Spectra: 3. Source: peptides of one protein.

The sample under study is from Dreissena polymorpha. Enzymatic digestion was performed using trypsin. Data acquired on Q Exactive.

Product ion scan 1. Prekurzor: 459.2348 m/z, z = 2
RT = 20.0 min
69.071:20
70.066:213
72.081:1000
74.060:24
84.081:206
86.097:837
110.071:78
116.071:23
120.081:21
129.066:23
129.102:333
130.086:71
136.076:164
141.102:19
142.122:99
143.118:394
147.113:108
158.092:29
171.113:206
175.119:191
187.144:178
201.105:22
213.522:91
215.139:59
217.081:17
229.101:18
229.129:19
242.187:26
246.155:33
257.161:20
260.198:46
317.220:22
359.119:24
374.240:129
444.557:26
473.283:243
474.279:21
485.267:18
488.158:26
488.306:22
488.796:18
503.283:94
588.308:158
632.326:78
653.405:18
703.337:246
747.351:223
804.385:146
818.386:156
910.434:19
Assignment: VADEEGGLK (high, 99%)
Ion assignments:
147.11	y(1)
260.20	y(2)
317.22	y(3)
374.24	y(4)
503.28	y(5)
632.33	y(6)
747.35	y(7)
818.39	y(8)
171.11	b(2)
129.10	y(1)-H2O
130.09	y(1)-NH3
242.19	y(2)-H2O
485.27	y(5)-H2O
143.12	a(2)
72.08	imm. V
84.08	imm. K-NH3
86.10	imm. L/I

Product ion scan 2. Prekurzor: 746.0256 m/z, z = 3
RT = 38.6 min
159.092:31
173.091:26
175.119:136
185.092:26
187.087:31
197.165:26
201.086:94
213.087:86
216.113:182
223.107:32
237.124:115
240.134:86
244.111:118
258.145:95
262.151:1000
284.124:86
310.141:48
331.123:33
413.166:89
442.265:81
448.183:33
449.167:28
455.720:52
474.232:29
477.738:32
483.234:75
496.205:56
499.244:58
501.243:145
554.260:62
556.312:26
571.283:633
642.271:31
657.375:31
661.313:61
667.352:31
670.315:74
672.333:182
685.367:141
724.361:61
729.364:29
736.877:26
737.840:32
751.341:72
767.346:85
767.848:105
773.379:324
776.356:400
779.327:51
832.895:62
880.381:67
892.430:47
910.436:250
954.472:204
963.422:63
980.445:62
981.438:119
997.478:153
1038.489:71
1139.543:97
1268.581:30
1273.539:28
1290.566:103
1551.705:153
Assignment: GWKEALPDAETQHTTPPDSR (high, 99%)
Ion assignments:
175.12	y(1)
262.15	y(2)
474.23	y(4)
571.28	y(5)
672.33	y(6)
773.38	y(7)
910.44	y(8)
455.72	y(8)^2
1038.49	y(9)
1139.54	y(10)
1268.58	y(11)
670.32	y(12)^2
1551.71	y(14)
776.36	y(14)^2
832.90	y(15)^2
244.11	b(2)
501.24	b(4)
685.37	b(6)
554.26	y(5)-NH3
892.43	y(8)-H2O
661.31	y(12)-H2O^2
767.35	y(14)-H2O^2
767.85	y(14)-NH3^2
483.23	b(4)-H2O
667.35	b(6)-H2O
216.11	a(2)
657.38	a(6)
173.09	internal-EA-CO
185.09	internal-PD-CO
201.09	internal-EA
213.09	internal-PD
240.13	internal-KE-H2O
258.15	internal-KE
284.12	internal-PDA
310.14	internal-PPD
413.17	internal-PDAE
442.27	internal-KEAL
642.27	internal-PDAETQ
159.09	imm. W

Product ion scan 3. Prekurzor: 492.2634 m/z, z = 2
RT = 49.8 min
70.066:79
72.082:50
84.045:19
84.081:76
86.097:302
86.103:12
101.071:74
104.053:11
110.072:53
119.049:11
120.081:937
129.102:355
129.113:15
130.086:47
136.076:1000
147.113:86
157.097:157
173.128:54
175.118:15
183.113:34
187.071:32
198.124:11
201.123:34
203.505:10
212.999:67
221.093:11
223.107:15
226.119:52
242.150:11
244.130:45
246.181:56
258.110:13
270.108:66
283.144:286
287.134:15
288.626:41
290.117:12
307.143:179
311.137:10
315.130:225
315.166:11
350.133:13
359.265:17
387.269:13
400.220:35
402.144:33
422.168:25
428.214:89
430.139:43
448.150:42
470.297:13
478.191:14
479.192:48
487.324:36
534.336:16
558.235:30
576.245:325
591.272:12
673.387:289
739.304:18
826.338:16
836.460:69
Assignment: FYGEQLVK (high, 99%)
Ion assignments:
147.11	y(1)
246.18	y(2)
359.27	y(3)
487.32	y(4)
673.39	y(6)
311.14	b(2)
129.10	y(1)-H2O
130.09	y(1)-NH3
470.30	y(4)-NH3
479.19	b(4)-H2O
283.14	a(2)
187.07	internal-GE
221.09	internal-YG
242.15	internal-QL
258.11	internal-EQ
315.13	internal-GEQ
350.13	internal-YGE
428.21	internal-GEQL
478.19	internal-YGEQ
72.08	imm. V
84.05	imm. E-H2O
84.08	imm. K-NH3
86.10	imm. L/I
101.07	imm. Q
120.08	imm. F
136.08	imm. Y

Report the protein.
Saccharopine dehydrogenase NADP binding domain-containing protein (DPMN_088343, A0A9D4KTX7).

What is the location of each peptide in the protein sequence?
VADEEGGLK (28-36), FYGEQLVK (97-104), GWKEALPDAETQHTTPPDSR (336-355).

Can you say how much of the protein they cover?
9% (37 of 426 residues).